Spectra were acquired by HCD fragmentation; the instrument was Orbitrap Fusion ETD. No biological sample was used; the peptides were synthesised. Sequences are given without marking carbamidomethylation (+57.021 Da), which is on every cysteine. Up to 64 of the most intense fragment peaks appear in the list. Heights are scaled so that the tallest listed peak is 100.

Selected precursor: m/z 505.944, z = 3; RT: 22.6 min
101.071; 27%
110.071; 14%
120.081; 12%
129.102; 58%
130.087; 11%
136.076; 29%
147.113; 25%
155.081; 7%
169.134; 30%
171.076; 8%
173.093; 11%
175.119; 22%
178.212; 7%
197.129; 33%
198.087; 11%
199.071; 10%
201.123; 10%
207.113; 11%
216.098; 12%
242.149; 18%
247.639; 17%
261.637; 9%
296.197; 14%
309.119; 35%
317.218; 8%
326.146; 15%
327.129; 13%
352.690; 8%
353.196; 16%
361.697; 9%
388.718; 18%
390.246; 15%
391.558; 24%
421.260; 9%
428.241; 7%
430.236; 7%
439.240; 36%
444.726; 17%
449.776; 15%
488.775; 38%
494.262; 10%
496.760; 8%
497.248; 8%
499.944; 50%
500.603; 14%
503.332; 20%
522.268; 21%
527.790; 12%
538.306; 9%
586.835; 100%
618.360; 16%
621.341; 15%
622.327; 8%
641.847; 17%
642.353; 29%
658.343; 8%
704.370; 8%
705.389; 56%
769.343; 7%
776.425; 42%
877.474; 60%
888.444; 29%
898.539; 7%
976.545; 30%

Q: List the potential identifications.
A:
  QSQPVVTASDISKR (99%)

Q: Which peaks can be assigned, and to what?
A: 586.84 [y11^2+] | 877.47 [y8] | 705.39 [y6] | 499.94 [p-H2O^3+] | 776.43 [y7] | 488.78 [y9^2+] | 439.24 [y8^2+] | 197.13 [internal-PV] | 169.13 [internal-PV-CO] | 976.55 [y9] | 642.35 [y12-NH3^2+] | 101.07 [a1] | 391.56 [y11^3+] | 175.12 [y1] | 522.27 [b5-H2O] | 503.33 [y4] | 388.72 [y7^2+] | 353.20 [y6^2+] | 618.36 [y5] | 326.15 [b3-H2O] | 390.25 [y3] | 621.34 [b6-H2O] | 296.20 [internal-PVV] | 327.13 [b3-NH3] | 216.10 [b2] | 173.09 [internal-TA] | 198.09 [b2-H2O] | 201.12 [internal-VT] | 199.07 [b2-NH3] | 538.31 [y10^2+] | 430.24 [y8-H2O^2+] | 155.08 [internal-TA-H2O]